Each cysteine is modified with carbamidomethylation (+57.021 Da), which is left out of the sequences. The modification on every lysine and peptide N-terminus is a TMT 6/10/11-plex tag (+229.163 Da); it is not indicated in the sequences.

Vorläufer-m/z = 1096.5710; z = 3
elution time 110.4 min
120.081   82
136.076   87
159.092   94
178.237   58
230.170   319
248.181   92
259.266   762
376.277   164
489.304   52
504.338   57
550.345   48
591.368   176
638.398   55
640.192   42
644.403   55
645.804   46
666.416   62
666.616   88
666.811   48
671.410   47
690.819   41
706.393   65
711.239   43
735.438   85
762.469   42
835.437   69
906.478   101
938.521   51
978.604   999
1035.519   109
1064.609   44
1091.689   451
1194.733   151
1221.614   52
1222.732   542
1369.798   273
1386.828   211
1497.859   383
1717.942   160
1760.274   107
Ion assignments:
376.28: y1 +K
504.34: y2 +Q
591.37: y3 +S
706.39: y4 +D
835.44: y5 +E
906.48: y6 +A
1035.52: y7 +E
1221.61: y9 +SV
978.60: b4
1091.69: b5 +L
1222.73: b6 +M
1369.80: b7 +F
1497.86: b8 +Q
1717.94: b10 +YG
1194.73: a6
120.08: immonium F
136.08: immonium Y
159.09: immonium W
230.17: whole tag
Leading candidate: KLYDLMFQYGWYSVEAEDSQK
Est. probability: 99%
Modifications: only the fixed ones; Calculated mass: 3286.6829 Da; Matched intensity: 68%; Stretches of unproven order: K1-D4, Y9-G10, W11-Y12, S13-V14

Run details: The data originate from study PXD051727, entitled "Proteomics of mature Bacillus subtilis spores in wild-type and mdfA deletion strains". Material from Bacillus subtilis PY79 was analysed. Spores lysed in 8 M urea, reduced with TCEP, alkylated with chloroacetamide, digested with LysC and trypsin, C18 desalted, TMT10plex labelled, high-pH reversed-phase fractionated into 8 fractions; nano-UPLC C18 with Orbitrap Fusion Lumos HCD data-dependent acquisition. The sample: strain: PY79; material: mature spores; extract: high pH reversed-phase peptide fraction; fraction: 6. Digestion enzyme: trypsin.